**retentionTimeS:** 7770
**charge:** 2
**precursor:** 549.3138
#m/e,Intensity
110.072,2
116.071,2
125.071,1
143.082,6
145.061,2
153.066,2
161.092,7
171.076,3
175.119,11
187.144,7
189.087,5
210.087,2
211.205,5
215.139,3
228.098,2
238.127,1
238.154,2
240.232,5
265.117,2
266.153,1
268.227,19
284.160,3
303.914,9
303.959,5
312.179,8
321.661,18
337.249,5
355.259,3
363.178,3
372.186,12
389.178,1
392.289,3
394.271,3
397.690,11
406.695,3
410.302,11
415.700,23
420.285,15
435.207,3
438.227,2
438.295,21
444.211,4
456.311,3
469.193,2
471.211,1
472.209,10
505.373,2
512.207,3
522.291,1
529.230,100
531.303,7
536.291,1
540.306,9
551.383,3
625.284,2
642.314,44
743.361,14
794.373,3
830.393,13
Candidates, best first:
1. [Myristoyl]-GSTLGC[Carbamidomethyl]HR | 0.90
Mods: myristoylation on the N-terminus and carbamidomethylation on C6 | Matched intensity: 76% | Bond coverage: 7 of 7 | Residues the ladder does not order: none
Fragment ions: H immonium at 110.07 | int. ST-CO at 161.09 | int. ST-H2O at 171.08 | y1 at 175.12 | int. TL-CO at 187.14 | int. ST at 189.09 | int. TL at 215.14 | a1 at 240.23 | y4++ at 265.12 | b1 at 268.23 | y2 at 312.18 | y5++ at 321.66 | b2-H2O at 337.25 | b2 at 355.26 | y6-H2O++ at 363.18 | y6++ at 372.19 | y7-H2O++ at 406.70 | y7++ at 415.70 | b3-H2O at 438.30 | b3 at 456.31 | y3 at 472.21 | y4-NH3 at 512.21 | y4 at 529.23 | precursor-H2O++ at 540.31 | b4-H2O at 551.38 | y5-NH3 at 625.28 | y5 at 642.31 | y6 at 743.36 | y7 at 830.39

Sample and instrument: Species sampled: Mus musculus. Sample conditions: genotype: wild type; health: healthy. The proteins had been digested by trypsin. Instrument: Q Exactive HF-X; fragmentation: HCD.